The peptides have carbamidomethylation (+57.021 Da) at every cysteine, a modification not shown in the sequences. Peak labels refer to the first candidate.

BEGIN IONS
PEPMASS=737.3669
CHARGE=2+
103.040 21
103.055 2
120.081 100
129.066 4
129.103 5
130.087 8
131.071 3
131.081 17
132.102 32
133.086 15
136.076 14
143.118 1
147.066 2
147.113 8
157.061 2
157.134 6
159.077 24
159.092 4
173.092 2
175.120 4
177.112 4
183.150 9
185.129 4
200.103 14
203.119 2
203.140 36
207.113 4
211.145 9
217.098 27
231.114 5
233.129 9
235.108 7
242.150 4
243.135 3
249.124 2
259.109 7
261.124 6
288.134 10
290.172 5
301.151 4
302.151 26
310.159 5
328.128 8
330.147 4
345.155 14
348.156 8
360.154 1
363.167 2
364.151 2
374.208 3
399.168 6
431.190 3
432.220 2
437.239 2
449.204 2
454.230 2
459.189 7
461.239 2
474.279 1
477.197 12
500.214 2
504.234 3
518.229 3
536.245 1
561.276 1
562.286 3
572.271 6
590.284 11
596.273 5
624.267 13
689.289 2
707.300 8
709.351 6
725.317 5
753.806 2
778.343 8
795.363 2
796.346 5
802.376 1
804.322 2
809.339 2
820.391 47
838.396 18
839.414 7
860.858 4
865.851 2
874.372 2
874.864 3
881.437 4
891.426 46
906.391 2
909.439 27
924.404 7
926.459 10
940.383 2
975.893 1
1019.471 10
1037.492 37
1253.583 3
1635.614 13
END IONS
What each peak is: Imm-F (120.081); internal SA-28 (131.081); y1 (132.102); Imm-Y (136.076); internal SA (159.077); internal TA (173.092); a2 (183.150); y2-18 (185.129); internal AQ (200.103); y2 (203.140); internal FS-28 (207.113); b2 (211.145); internal FS-18 (217.098); internal FT-18 (231.114); internal PY-28 (233.129); internal FS (235.108); internal FT (249.124); internal PY (261.124); y3 (290.172); internal TAQ (301.151); internal PYS-18 (330.147); internal QFS-18 (345.155); internal PYS (348.156); internal QFS (363.167); internal SEF (364.151); b3 (374.208); y4 (437.239); internal EFTA (449.204); b4 (461.239); internal PYSE (477.197); a5 (562.286); b5-18 (572.271); b5 (590.284); internal PYSEF (624.267); internal PYSEFT (725.317); b7-18 (820.391); b7 (838.396); a8 (881.437); b8-18 (891.426); b8 (909.439); b9 (1037.492); b11-18 (1253.583)
Candidate: LPYSEFTAQFSAL
Certainty: 99%
Mods: none; Molecular formula: C70H100N14O21; Share of listed intensity explained: 67%; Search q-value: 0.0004; Protein's organism: Sordaria macrospora; Measured neutral mass: 1472.719 Da; Cleavage: one end was not made by the enzyme; Residues whose order the peaks leave open: L1-P2, F6-T7

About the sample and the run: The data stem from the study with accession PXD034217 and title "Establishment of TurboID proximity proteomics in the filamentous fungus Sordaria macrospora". The origin of the sample is Sordaria macrospora. The sample: material: mycelium; medium: Sordaria Westergaard's medium with 50 nM biotin and 40 mg/L arginine; time: 4 days growth; treatment: biotin boost 10 µM, 30 min; extract: biotin affinity purification (Strep-Tactin). The digest was prepared with trypsin. Instrument = Q Exactive HF. Peaks come from MaxQuant's processed lists, in which most multiply charged fragments are given as 1+.